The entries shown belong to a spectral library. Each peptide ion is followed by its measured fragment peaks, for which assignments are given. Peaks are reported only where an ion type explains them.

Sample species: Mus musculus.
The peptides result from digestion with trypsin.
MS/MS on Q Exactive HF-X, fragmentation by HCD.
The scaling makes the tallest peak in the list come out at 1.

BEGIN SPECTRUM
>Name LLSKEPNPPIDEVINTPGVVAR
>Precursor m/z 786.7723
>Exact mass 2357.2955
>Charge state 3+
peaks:
175.119=0.191 <y1>
199.180=0.367 <a2>
227.176=0.196 <b2>
313.150=0.341 <int. NTP>
423.225=0.212 <int. PPID>
552.264=0.194 <int. PPIDE>
571.346=0.226 <b5>
598.367=0.840 <y6>
667.355=0.177 <b12²⁺>
699.418=0.315 <y7>
782.440=0.485 <b7>
813.457=1.000 <y8>
926.543=0.737 <y9>
1025.608=0.148 <y10>
1269.681=0.138 <y12>
1333.692=0.125 <b12>
1432.768=0.098 <b13>
1479.805=0.040 <y14>
END SPECTRUM
Assignment confidence: secure

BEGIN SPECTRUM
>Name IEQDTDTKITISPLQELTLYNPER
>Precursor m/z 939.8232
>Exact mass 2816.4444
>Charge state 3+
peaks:
211.145=0.090 <int. PL>
215.139=0.234 <a2>
243.134=0.179 <b2>
244.093=0.060 <int. QD>
258.109=0.130 <int. EQ>
298.176=0.057 <int. ISP>
339.203=0.214 <int. PLQ>
371.192=0.116 <b3>
384.189=0.072 <y3-NH3>
401.215=0.299 <y3>
426.234=0.098 <int. SPLQ>
468.246=0.152 <int. PLQE>
486.215=0.050 <b4>
498.231=0.051 <y4-NH3>
515.258=0.379 <y4>
622.817=0.060 <y10-H2O²⁺>
678.321=0.757 <y5>
736.891=0.092 <y12²⁺>
791.405=0.491 <y6>
892.453=1.000 <y7>
906.966=0.072 <b16²⁺>
931.437=0.100 <b8>
1005.537=0.531 <y8>
1044.519=0.185 <b9>
1127.557=0.091 <b10-H2O>
1134.581=0.502 <y9>
1145.574=0.143 <b10>
1240.649=0.118 <b11-H2O>
1245.614=0.099 <y10-NH3>
1258.655=0.209 <b11>
1262.639=0.334 <y10>
1327.674=0.148 <b12-H2O>
1345.687=0.243 <b12>
1375.714=0.068 <y11>
1472.777=0.242 <y12>
1555.830=0.082 <b14>
1559.804=0.137 <y13>
END SPECTRUM
Assignment confidence: secure